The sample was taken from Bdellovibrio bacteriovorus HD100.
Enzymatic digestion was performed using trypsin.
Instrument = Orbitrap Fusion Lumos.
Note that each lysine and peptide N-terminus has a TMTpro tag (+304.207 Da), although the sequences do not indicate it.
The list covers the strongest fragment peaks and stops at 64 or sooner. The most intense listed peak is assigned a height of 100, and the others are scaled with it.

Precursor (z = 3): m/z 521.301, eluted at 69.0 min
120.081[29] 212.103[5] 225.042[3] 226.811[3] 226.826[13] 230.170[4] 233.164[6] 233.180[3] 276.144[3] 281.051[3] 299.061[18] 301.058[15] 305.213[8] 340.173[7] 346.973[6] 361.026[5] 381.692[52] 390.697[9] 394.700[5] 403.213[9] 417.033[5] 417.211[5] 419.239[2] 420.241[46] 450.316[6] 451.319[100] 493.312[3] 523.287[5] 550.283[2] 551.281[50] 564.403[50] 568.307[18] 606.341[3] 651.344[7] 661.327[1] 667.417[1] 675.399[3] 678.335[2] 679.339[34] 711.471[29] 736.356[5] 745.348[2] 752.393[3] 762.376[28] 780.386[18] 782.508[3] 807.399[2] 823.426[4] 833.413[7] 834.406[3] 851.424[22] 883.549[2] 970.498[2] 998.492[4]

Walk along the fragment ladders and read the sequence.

Precursor (3+) at m/z 521.301: neutral mass 1560.881 Da.

The y series goes from the C-terminus, and its starting value is water plus a proton (19.018):
y1 451.319: +432.301 = K(+304.21)
y2 564.403: +113.084 = L/I
y3 711.471: +147.068 = F
y4 782.508: +71.037 = A
y5 883.549: +101.041 = T
Delta (MH+ - last y): 678.34 = a gap (residues unknown)

b series | from N-terminus | start H+ (1.007):
b1 420.241: +419.234 = D with the terminal +304.21
b2 551.281: +131.040 = M
b3 679.339: +128.058 = Q
b4 780.386: +101.047 = T
b5 851.424: +71.038 = A
b6 998.492: +147.068 = F
Spacing between the final b ion and MH+ minus water: 545.39 = a gap that fits K(+304.21) + L/I (order open)

Calculated mass 1560.883 Da; matched peptide DMQTAFLK. The mass differences alone cannot distinguish L from I.

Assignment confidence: high, 99%
Ion assignments: 451.319 = y1, 564.403 = y2, 711.471 = y3, 782.508 = y4, 883.549 = y5, 420.241 = b1, 551.281 = b2, 679.339 = b3, 780.386 = b4, 851.424 = b5, 998.492 = b6, 661.327 = b3-H2O, 762.376 = b4-H2O, 833.413 = b5-H2O, 523.287 = a2, 651.344 = a3, 752.393 = a4, 823.426 = a5, 970.498 = a6, 120.081 = immonium F, 305.213 = whole tag